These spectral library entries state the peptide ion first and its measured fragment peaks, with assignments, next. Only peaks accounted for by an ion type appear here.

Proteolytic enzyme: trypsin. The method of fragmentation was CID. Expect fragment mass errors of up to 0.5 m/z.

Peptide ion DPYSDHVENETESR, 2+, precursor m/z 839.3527
492.22 17 y(4)
652.01 64 y(11)^2+
733.30 67 y(12)^2+
735.29 37 y(6)
736.37 10 y(6) M+1
782.00 999 y(13)^2+
814.36 28 b(7)
815.37 11 b(7) M+1
830.51 47 prec-18^2+
864.40 71 y(7)
865.31 14 y(7) M+1
963.47 48 y(8)
964.56 17 y(8) M+1
1100.48 48 y(9)
1101.42 17 y(9) M+1
1215.65 29 y(10)
1302.56 42 y(11)
1303.63 23 y(11) M+1
Assignment confidence: very strong, 99%

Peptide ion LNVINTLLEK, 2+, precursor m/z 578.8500
211.17 34 b(2)-17
228.11 285 b(2)
276.25 42 y(2)
327.16 282 b(3)
389.24 69 y(3)
412.26 43 a(4)
423.20 83 b(4)-17
440.26 93 b(4)
465.30 63 y(8)^2+
502.37 40 y(4)
522.40 32 y(9)^2+
554.39 32 b(5)
570.02 392 prec-18^2+
603.41 94 y(5)
717.44 731 y(6)
718.44 125 y(6) M+1
751.46 46 b(7)-17
768.61 55 b(7)
830.55 834 y(7)
831.55 189 y(7) M+1
864.61 34 b(8)-17
881.63 41 b(8)
929.58 999 y(8)
930.55 305 y(8) M+1
1010.57 36 b(9)
1043.72 61 y(9)
Assignment confidence: very strong, 99%

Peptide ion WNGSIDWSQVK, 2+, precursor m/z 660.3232
284.08 192 b(2)-17
301.04 147 b(2)
428.22 92 b(4)-17
461.28 520 y(4)
462.37 124 y(4) M+1
541.26 95 b(5)-17
558.39 113 b(5)
629.40 153 y(5)-18
647.39 428 y(5)
648.45 202 y(5) M+1
651.16 851 prec-18^2+
762.42 687 y(6)
763.47 178 y(6) M+1
842.34 163 b(7)-17
875.52 384 y(7)
946.51 109 b(8)
962.55 218 y(8)
963.65 125 y(8) M+1
1019.57 999 y(9)
1020.56 317 y(9) M+1
1133.46 92 y(10)
1155.63 197 b(10)-18
1156.55 209 b(10)-17
1173.59 202 b(10)
Assignment confidence: very strong, 99%

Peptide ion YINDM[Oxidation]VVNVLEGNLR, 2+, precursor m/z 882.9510
459.26 386 y(4)
506.21 59 b(4)
588.34 449 y(5)
635.29 57 b(5)-18
653.27 64 b(5)
701.40 713 y(6)
702.47 93 y(6) M+1
724.35 69 a(6)
744.87 115 y(13)^2+
752.40 140 b(6)
753.57 78 b(6) M+1
800.49 206 y(7)
823.43 65 a(7)
833.47 77 b(7)-18
834.41 214 b(7)-17
914.55 999 y(8)
915.54 187 y(8) M+1
948.49 69 b(8)-17
965.56 90 b(8)
1013.61 702 y(9)
1014.75 233 y(9) M+1
1064.54 376 b(9)
1065.52 77 b(9) M+1
1112.71 281 y(10)
1113.72 113 y(10) M+1
1159.58 60 b(10)-18
1160.57 77 b(10)-17
1177.61 217 b(10)
1178.66 73 b(10) M+1
1259.75 161 y(11)
1306.58 229 b(11)
1307.72 84 b(11) M+1
1374.86 89 y(12)
1488.79 95 y(13)
1590.91 67 b(14)
Assignment confidence: very strong, 99%